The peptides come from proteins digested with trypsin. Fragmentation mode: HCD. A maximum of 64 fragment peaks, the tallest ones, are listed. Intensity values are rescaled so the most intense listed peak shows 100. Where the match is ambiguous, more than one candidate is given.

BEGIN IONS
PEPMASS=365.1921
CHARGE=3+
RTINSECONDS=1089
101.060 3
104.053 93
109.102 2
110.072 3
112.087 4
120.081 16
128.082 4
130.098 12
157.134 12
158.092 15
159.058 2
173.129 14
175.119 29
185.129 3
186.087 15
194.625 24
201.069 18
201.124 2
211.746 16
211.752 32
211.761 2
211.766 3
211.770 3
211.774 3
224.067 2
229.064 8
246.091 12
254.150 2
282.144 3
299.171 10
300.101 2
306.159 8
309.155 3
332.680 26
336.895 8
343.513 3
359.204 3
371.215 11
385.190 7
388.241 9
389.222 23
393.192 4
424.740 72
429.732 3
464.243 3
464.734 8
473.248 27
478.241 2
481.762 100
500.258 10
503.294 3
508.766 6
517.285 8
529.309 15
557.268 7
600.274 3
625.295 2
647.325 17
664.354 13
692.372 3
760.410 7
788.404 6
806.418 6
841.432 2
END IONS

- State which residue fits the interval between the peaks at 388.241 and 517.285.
  Delta = 129.044; match: glutamate (E) (residue mass 129.043).

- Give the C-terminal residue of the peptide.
  Arginine, R.

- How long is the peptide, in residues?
  Its length is 9 residues.

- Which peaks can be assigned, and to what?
  y1 175.12 | y3 388.24 | y3^2+ 194.63 | y4 517.29 | y5 664.35 | y5^2+ 332.68 | y6^2+ 389.22 | y7^2+ 424.74 | y8^2+ 481.76 | b2 246.09 | y1-NH3 158.09 | y3-NH3 371.22 | y4-NH3 500.26 | y5-NH3 647.33 | y6-NH3 760.41 | y8-NH3^2+ 473.25 | b2-NH3 229.06 | b3-NH3 300.10 | int(AL-CO) 157.13 | int(AL) 185.13 | int(NA) 186.09 | int(NAL) 299.17 | M immonium 104.05 | R-NH3 immonium 112.09 | F immonium 120.08

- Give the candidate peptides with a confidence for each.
  #1 MNALFEGRR (0.99)

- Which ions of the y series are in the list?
  y1, y3, y4, y5, y6, y7 and y8.

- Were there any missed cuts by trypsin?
  Total missed: 1 (after R8).

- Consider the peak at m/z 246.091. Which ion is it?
  m/z 246.091 represents b2, namely the first 2 residues (MN), charge 1+.

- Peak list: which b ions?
  b2.